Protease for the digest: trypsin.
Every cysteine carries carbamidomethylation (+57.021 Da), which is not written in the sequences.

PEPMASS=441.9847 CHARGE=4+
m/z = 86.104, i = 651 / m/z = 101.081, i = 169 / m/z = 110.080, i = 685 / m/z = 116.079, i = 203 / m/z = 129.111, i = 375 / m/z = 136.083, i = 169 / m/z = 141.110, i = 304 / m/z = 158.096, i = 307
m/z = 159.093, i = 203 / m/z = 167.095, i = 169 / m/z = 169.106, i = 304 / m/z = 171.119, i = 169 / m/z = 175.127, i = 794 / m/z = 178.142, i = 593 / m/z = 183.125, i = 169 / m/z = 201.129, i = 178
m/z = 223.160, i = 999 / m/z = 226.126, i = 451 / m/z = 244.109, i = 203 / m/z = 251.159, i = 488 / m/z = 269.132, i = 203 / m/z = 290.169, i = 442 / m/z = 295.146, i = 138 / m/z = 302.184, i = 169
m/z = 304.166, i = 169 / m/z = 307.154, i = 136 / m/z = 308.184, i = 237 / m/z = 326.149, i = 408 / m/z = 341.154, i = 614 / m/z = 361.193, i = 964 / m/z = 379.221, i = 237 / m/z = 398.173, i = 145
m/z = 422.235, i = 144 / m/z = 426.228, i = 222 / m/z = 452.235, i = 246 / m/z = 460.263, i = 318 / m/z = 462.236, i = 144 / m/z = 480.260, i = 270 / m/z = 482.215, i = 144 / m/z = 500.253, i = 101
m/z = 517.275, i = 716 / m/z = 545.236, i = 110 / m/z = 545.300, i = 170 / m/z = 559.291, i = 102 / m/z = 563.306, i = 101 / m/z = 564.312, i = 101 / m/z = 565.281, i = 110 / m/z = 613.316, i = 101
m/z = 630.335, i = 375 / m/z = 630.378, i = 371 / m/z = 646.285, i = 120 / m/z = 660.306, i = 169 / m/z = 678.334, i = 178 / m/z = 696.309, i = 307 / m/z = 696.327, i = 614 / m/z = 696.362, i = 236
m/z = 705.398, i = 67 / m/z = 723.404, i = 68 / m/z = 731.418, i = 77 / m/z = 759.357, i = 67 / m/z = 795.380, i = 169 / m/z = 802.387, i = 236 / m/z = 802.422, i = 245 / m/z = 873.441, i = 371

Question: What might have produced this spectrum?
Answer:
#1 HIGATTDVPAGDIGVGER [very strong, 99%]

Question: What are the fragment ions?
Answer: 158.10 (y1-17); 171.12 (internal IG); 175.13 (y1); 223.16 (a2); 226.13 (internal PAG); 251.16 (b2); 290.17 (b3-18); 304.17 (y2); 308.18 (b3); 341.15 (internal PAGD); 361.19 (y3); 379.22 (b4); 460.26 (y4); 462.24 (b5-18); 480.26 (b5); 500.25 (y5-17); 517.28 (y5); 559.29 (b12-18(2+)); 563.31 (b6-18); 613.32 (y6-17); 630.38 (y6); 678.33 (b7-18); 696.33 (b7); 795.38 (b8); 802.42 (y8); 873.44 (y9)